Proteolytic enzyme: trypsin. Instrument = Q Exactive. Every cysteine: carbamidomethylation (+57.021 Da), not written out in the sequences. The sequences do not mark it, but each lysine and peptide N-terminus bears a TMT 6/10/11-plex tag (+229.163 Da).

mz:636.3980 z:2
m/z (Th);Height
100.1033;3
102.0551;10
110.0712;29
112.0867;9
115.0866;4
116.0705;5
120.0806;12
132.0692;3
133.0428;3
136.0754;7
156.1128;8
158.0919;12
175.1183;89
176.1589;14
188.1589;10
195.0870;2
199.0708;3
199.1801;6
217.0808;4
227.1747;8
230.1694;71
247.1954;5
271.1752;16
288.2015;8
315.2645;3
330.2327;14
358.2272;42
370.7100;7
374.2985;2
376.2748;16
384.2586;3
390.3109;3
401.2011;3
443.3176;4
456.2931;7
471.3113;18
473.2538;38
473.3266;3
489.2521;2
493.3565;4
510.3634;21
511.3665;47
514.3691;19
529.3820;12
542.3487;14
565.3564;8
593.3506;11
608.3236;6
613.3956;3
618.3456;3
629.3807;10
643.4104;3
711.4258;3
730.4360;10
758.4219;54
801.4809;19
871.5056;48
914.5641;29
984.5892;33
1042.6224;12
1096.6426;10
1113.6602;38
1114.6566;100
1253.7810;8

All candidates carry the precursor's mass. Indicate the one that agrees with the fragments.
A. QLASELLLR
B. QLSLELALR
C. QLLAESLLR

A
Matching b and y ions: 14 for A, 7 for B and 8 for C.

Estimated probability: 0.99
Marked peaks: 102.06 = Imm-E, 112.09 = Imm-R-NH3, 158.09 = y1-NH3, 175.12 = y1, 199.07 = internal SE-H2O, 199.18 = internal LL-CO, 217.08 = internal SE, 227.17 = internal LL, 230.17 = whole tag, 271.18 = y2-NH3, 288.20 = y2, 330.23 = a1, 358.23 = b1, 384.26 = y3-NH3, 401.20 = internal LASE, 443.32 = a2, 471.31 = b2, 514.37 = y4, 542.35 = b3, 629.38 = b4, 643.41 = y5, 730.44 = y6, 758.42 = b5, 801.48 = y7, 871.51 = b6, 914.56 = y8, 984.59 = b7